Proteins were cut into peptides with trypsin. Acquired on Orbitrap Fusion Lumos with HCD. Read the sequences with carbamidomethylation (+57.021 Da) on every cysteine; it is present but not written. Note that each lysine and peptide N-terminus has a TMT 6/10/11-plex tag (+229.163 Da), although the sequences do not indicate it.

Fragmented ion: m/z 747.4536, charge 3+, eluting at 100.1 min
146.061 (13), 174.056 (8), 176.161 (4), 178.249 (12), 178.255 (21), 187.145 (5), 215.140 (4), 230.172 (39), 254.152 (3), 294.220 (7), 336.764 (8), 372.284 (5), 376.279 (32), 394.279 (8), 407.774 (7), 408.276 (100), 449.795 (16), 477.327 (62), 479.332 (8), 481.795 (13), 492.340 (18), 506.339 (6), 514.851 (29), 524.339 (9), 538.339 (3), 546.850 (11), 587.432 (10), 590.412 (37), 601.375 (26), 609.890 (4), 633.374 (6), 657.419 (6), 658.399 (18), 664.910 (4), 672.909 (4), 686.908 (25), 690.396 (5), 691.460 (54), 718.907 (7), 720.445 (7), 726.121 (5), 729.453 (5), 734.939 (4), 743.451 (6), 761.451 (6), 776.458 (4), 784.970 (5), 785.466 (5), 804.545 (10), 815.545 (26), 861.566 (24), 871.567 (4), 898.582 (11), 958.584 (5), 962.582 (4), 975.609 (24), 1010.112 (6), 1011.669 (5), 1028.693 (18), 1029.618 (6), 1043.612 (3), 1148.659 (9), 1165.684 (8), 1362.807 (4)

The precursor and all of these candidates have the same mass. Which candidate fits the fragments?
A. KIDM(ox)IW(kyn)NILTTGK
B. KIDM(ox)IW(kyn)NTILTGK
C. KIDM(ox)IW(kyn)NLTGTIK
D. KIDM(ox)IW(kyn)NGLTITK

D
How many b and y ions match? 13 for A, 13 for B, 14 for C and 18 for D.

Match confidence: fairly confident, 90%
Matched peaks: 187.15 [LT-CO internal] | 215.14 [LT internal] | 230.17 [tag ion] | 294.22 [b1^2] | 376.28 [y1] | 408.28 [b3^2] | 477.33 [y2] | 481.80 [b4^2] | 538.34 [b5^2] | 587.43 [b1] | 590.41 [y3] | 633.37 [b6^2] | 690.40 [b7^2] | 691.46 [y4] | 718.91 [b8^2] | 726.12 [precursor-CH4SO^3] | 804.55 [y5] | 815.55 [b3] | 861.57 [y6] | 898.58 [b4-CH4SO] | 958.58 [y7-NH3] | 962.58 [b4] | 975.61 [y7] | 1011.67 [b5-CH4SO] | 1148.66 [y8-NH3] | 1165.68 [y8]